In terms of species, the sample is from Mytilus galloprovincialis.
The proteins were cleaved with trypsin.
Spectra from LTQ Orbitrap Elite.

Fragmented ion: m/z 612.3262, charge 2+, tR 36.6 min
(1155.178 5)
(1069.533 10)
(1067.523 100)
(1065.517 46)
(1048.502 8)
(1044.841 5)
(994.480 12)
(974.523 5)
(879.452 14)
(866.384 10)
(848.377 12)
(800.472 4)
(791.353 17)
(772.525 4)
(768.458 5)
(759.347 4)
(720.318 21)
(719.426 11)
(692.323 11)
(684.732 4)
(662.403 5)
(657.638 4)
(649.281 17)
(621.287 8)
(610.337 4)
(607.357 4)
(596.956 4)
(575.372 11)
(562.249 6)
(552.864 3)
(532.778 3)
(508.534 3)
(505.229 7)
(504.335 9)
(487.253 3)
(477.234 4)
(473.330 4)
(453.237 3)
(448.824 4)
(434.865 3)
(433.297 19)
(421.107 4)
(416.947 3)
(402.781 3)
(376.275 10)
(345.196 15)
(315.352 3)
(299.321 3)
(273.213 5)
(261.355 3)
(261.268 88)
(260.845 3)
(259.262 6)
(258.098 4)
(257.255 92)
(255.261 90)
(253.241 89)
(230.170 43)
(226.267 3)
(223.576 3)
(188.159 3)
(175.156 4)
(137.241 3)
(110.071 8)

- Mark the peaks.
  y1 +K(+229.16) 376.275, y2 +G 433.297, y3 +A 504.335, y4 +A 575.372, y5 +S 662.403, y6 +G 719.426, y7 +C(+57.02) 879.452, b1 +(+229.16)-D 345.196, b2 +C(+57.02) 505.229, b3 +G 562.249, b4 +S 649.281, b5 +A 720.318, b6 +A 791.353, b7 +G 848.377, a2 477.234, a4 621.287, a5 692.323, cleaved tag 230.170

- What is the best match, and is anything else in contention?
  (+229.16)-DC(+57.02)GSAAGK(+229.16) 99%

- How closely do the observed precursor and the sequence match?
  From the calculated m/z, 612.3264, an error of -0.3 ppm follows.

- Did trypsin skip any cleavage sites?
  Count: 0.